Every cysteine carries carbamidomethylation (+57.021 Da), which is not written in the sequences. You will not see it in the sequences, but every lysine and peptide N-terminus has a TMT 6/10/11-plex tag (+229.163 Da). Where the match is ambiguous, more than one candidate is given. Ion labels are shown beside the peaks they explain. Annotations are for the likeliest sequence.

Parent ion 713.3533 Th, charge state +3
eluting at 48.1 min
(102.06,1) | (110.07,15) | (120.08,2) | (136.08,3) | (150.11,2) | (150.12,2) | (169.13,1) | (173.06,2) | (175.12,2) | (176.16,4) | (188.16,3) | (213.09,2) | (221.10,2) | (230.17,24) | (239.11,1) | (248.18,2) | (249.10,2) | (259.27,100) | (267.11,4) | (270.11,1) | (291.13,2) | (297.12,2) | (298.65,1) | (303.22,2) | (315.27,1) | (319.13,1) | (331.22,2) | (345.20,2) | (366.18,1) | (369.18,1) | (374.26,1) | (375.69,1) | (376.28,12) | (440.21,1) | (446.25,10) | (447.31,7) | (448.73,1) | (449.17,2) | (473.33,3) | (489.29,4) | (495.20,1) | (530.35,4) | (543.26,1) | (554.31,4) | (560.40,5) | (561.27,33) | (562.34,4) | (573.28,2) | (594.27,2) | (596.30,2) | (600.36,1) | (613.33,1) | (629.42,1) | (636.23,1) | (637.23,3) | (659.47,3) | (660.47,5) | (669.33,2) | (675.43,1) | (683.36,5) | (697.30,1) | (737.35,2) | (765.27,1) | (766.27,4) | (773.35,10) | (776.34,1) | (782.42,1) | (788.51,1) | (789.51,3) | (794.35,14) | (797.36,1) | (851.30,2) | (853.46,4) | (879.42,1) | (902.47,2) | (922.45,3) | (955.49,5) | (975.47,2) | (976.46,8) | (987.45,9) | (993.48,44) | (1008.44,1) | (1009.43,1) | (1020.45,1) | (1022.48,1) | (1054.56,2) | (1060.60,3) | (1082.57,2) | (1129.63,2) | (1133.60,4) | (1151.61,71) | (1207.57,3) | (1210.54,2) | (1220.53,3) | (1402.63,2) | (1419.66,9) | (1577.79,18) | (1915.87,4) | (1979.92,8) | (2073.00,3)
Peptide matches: unassigned

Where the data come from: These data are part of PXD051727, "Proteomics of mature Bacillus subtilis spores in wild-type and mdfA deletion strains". The origin of the sample is Bacillus subtilis PY79. Experimental condition: strain: PY79; material: mature spores; extract: high pH reversed-phase peptide fraction; fraction: 1. The proteins were cleaved with trypsin. Acquisition instrument: Orbitrap Fusion.